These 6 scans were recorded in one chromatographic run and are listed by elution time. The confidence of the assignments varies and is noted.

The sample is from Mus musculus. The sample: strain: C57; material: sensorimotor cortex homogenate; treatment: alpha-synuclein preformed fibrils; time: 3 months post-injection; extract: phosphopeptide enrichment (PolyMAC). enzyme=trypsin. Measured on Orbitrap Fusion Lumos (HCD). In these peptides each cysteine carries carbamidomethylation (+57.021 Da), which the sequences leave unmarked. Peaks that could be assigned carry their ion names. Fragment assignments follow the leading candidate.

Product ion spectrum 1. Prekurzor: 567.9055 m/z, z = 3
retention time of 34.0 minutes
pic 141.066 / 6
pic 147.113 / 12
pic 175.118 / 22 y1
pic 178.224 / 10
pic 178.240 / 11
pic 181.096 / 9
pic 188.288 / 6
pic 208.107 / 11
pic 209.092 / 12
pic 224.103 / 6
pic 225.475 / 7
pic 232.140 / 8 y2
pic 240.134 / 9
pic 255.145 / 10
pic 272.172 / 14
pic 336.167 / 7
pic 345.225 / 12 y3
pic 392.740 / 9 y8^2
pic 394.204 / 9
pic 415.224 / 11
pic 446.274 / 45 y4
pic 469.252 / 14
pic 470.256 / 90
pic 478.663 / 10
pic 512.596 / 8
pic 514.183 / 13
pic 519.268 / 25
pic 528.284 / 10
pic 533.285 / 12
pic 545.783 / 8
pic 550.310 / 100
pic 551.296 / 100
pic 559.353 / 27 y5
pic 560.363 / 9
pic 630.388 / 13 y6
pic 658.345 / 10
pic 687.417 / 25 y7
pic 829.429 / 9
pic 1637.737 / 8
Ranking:
  GSHS[Phospho]QSSS[Phospho]PGALTLGR	20%
  GS[Phospho]HSQSSS[Phospho]PGALTLGR	15%
  GSHSQSS[Phospho]S[Phospho]PGALTLGR	15%
  GSHSQS[Phospho]SS[Phospho]PGALTLGR	15%
The peaks do not settle the modification site.

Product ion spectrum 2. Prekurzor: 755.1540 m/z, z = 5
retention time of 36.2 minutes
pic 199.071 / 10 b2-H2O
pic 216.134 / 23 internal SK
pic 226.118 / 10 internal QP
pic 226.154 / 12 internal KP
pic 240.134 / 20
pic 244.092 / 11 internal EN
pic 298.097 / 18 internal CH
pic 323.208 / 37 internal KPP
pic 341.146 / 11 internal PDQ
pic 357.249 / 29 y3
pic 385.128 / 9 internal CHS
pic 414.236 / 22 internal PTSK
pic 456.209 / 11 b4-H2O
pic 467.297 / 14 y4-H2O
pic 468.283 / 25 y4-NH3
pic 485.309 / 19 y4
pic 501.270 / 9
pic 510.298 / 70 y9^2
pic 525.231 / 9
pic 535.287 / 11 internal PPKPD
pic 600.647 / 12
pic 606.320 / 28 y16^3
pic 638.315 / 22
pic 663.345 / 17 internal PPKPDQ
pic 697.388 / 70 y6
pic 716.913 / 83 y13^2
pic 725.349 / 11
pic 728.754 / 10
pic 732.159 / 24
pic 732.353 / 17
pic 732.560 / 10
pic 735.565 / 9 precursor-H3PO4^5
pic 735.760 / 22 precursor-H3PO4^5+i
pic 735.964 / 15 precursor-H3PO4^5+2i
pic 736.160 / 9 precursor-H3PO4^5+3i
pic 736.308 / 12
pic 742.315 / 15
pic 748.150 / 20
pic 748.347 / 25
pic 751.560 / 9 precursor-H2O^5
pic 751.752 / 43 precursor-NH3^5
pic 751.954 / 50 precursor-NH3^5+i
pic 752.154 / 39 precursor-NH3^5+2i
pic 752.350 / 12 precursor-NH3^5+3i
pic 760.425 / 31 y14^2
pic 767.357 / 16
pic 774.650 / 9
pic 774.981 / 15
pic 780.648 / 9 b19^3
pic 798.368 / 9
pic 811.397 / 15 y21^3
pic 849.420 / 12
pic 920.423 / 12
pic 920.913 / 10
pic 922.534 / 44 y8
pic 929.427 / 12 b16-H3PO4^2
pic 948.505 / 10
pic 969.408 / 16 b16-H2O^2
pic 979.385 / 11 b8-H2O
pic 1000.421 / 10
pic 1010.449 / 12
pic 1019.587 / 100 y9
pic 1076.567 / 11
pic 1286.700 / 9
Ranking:
  ESEKS[Phospho]LENETLNKEEDCHSPTSKPPKPDQPLK	45%
  ES[Phospho]EKSLENETLNKEEDCHSPTSKPPKPDQPLK	40%
The peaks do not settle the modification site.
Protein's organism: Mus musculus

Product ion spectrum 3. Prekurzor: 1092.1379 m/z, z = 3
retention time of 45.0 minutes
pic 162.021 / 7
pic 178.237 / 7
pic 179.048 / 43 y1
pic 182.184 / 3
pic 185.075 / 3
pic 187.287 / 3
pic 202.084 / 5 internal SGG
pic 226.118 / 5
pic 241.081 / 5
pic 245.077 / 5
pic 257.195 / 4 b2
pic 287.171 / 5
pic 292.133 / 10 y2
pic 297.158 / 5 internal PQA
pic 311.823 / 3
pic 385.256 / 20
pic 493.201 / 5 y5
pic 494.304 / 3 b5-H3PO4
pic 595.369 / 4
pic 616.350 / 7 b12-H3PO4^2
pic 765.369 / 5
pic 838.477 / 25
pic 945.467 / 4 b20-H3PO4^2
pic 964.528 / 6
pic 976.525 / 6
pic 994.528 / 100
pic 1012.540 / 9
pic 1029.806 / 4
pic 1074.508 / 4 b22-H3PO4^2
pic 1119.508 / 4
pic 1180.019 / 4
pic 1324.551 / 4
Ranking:
  KKS[Phospho]PATPQAKPDGAAGMAAEEEEDEYSGGLC	50%
  KKSPAT[Phospho]PQAKPDGAAGMAAEEEEDEYSGGLC	15%
  KKSPATPQAKPDGAAGMAAEEEEDEY[Phospho]SGGLC	10%
  KKSPATPQAKPDGAAGMAAEEEEDEYS[Phospho]GGLC	10%
The peaks do not settle the modification site.
Protein's organism: Mus musculus

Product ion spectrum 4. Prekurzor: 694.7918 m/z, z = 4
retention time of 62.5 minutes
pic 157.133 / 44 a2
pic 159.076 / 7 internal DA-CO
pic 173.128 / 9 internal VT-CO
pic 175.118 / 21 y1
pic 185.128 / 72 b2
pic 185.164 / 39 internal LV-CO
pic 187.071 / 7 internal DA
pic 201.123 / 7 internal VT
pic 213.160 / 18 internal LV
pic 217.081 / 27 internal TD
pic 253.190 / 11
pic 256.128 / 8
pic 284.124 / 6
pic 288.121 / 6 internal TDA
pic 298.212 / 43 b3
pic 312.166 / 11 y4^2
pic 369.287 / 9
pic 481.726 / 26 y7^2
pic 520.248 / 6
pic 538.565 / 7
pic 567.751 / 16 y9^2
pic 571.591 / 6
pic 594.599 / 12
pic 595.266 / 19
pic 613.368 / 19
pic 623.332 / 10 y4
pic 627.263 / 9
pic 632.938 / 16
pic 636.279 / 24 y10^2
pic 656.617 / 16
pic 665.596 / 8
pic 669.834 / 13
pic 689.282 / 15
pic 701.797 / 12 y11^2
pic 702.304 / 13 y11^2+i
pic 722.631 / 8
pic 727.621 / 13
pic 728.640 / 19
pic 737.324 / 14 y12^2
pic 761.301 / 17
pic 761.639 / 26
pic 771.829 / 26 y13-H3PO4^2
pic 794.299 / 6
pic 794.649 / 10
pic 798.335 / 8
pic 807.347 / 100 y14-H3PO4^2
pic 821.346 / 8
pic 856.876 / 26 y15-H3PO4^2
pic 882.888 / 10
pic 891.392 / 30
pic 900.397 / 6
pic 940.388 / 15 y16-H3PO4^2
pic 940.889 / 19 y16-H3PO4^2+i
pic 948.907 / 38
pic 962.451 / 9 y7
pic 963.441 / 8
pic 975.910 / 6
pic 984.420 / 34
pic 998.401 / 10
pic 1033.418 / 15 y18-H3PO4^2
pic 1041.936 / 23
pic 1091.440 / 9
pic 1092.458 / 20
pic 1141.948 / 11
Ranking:
  LALVTDADS[Phospho]VAS[Phospho]AMHGDSHDRYER	85%
  LALVT[Phospho]DADSVAS[Phospho]AMHGDSHDRYER	15%
The peaks do not settle the modification site.
Mass error: +0.7 ppm
Cleavages seen: 9 of 23
Protein's organism: Mus musculus
Order not fixed by the main ion series: L1-A2, V4-S12, G16-D17, S18-D20, R21-E23

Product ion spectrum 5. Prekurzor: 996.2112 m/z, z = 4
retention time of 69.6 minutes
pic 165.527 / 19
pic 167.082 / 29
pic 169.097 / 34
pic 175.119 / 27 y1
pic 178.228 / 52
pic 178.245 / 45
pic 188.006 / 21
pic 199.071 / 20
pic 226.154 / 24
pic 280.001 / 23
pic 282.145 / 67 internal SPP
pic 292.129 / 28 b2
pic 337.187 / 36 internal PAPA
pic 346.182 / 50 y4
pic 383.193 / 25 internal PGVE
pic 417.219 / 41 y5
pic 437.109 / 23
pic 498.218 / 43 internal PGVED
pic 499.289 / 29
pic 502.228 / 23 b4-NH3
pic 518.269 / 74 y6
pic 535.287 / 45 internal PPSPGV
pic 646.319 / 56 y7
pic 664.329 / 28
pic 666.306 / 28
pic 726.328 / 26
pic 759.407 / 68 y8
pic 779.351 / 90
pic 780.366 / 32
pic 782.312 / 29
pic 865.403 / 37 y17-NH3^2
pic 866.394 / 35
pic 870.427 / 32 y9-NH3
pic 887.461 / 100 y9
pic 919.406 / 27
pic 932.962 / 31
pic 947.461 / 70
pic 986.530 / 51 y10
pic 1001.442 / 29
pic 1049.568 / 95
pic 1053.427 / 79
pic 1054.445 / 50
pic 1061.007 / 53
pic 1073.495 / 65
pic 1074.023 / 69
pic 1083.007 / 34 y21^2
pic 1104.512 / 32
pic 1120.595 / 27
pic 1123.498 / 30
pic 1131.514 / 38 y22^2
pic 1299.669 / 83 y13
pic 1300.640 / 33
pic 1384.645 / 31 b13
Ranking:
  QYLNSPPSPGVEDPAPAPPS[Phospho]PGVCTSPSEVQLQTAGGGR	45%
  QYLNSPPSPGVEDPAPAPPSPGVCTS[Phospho]PSEVQLQTAGGGR	30%
  QYLNS[Phospho]PPSPGVEDPAPAPPSPGVCTSPSEVQLQTAGGGR	5%
The peaks do not settle the modification site.

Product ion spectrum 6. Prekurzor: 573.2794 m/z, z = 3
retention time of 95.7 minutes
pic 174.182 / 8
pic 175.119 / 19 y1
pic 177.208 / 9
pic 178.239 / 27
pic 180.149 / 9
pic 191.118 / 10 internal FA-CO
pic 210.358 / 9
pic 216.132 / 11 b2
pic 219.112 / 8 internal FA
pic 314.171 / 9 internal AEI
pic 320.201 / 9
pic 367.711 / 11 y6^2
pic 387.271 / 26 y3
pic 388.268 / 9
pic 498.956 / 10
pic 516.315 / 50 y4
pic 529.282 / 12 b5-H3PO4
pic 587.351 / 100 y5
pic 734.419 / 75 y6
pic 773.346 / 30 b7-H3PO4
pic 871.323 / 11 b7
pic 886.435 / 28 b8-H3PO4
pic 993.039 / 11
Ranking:
  SKT[Phospho]MVDELFAEIVR	60%
  S[Phospho]KTMVDELFAEIVR	40%
The peaks do not settle the modification site.
Protein's organism: Mus musculus